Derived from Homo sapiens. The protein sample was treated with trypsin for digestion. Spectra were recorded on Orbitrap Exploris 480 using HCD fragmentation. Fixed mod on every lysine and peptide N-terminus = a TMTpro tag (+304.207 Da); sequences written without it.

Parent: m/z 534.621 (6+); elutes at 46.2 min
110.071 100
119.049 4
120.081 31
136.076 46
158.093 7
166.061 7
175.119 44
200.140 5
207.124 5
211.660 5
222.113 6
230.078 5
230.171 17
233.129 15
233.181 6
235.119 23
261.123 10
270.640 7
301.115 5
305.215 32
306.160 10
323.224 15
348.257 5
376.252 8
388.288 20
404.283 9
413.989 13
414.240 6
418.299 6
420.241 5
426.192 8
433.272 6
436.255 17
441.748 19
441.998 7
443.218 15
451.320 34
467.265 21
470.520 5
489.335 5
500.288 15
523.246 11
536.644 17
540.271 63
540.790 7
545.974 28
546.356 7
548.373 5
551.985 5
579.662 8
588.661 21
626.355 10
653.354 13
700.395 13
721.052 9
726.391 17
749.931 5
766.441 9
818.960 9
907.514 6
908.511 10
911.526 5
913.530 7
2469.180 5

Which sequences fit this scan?
KEDRFDVHQLANDPYLLPHMR
Probability: 98%

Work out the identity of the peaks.
110.071 (imm(H)), 120.081 (imm(F)), 136.076 (imm(Y)), 158.093 (y(1)-NH3), 175.119 (y(1)), 207.124 (int(PH-CO)), 222.113 (y(3)(2+)), 230.078 (int(ND)), 233.129 (int(PY-CO)), 235.119 (int(PH)), 261.123 (int(PY)), 270.640 (y(4)(2+)), 301.115 (int(AND)), 305.215 (whole tag), 306.160 (y(2)), 426.192 (y(3)-NH3), 443.218 (y(3)), 467.265 (b(6)(3+)), 500.288 (b(7)(3+)), 523.246 (y(4)-NH3), 540.271 (y(4)), 545.974 (b(8)(3+)), 588.661 (b(9)(3+)), 626.355 (b(10)(3+)), 653.354 (y(5)), 700.395 (b(6)(2+)), 726.391 (b(13)(3+)), 749.931 (b(7)(2+)), 766.441 (y(6))

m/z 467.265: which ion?
It is b(6)(3+) at m/z 467.265: the first 6 residues (KEDRFD), charge 3+.

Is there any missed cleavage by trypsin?
Uncut after K1 and R4; total 2.